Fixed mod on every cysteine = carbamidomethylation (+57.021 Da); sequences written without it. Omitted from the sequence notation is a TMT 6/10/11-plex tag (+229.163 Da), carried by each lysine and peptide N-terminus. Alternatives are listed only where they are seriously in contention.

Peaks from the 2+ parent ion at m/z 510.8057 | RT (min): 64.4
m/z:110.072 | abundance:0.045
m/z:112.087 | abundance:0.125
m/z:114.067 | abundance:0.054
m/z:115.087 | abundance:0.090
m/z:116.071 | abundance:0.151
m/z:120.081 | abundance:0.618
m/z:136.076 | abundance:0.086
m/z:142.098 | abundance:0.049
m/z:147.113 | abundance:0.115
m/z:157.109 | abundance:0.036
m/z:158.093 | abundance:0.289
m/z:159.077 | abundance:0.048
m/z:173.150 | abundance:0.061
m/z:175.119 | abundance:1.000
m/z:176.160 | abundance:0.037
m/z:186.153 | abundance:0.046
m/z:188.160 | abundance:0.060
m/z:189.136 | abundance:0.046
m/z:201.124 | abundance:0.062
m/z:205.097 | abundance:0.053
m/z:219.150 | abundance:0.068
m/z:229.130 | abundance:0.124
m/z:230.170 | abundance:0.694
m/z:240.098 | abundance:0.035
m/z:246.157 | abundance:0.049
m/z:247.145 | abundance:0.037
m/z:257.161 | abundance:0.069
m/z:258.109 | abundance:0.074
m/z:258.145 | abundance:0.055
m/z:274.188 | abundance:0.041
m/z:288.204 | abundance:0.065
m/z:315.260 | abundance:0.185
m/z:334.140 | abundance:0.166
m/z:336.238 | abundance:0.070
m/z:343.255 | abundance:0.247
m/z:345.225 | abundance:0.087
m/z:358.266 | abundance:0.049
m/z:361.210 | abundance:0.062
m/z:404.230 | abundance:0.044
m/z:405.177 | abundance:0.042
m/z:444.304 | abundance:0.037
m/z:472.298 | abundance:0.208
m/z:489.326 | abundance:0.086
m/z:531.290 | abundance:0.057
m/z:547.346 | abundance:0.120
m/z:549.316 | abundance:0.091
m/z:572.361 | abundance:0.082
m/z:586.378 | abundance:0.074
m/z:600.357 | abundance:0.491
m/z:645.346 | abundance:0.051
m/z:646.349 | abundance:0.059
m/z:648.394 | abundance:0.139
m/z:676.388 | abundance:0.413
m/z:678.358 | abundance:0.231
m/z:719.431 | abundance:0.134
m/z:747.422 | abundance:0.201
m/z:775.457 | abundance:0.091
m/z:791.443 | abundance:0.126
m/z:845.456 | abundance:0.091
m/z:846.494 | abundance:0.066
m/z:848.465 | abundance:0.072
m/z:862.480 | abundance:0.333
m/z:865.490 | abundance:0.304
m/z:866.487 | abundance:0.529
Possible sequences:
1) IFGEVAR (high)
Mods: only the fixed ones
Molecular formula: C44[13C]4H78N11[15N]O12
Theoretical neutral mass: 1019.5967 Da
Precursor error: +0.2 ppm
Matched intensity: 50%
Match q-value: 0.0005
Source protein: Small ribosomal subunit protein mS33 (mRpS33, Q9VEV5)
Residues: 26-32
Organism: Drosophila melanogaster
Ion assignments: [(175.119, "y1+"), (246.157, "y2+"), (345.225, "y3+"), (531.290, "y5+"), (678.358, "y6+"), (343.255, "b1+"), (547.346, "b3+"), (676.388, "b4+"), (775.457, "b5+"), (846.494, "b6+"), (157.109, "y1-H2O+"), (158.093, "y1-NH3+"), (229.130, "y2-NH3+"), (315.260, "a1+"), (648.394, "a4+"), (334.140, "internal FGE"), (112.087, "R-NH3 immonium"), (120.081, "F immonium"), (230.170, "whole tag")]

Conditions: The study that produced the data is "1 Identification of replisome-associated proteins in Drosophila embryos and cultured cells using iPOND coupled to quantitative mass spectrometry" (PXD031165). Sample from Drosophila melanogaster. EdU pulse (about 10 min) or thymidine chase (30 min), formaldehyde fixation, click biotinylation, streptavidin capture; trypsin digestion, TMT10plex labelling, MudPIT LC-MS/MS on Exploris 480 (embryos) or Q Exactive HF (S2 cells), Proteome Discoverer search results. Protease for the digest: trypsin. Fragmentation = HCD.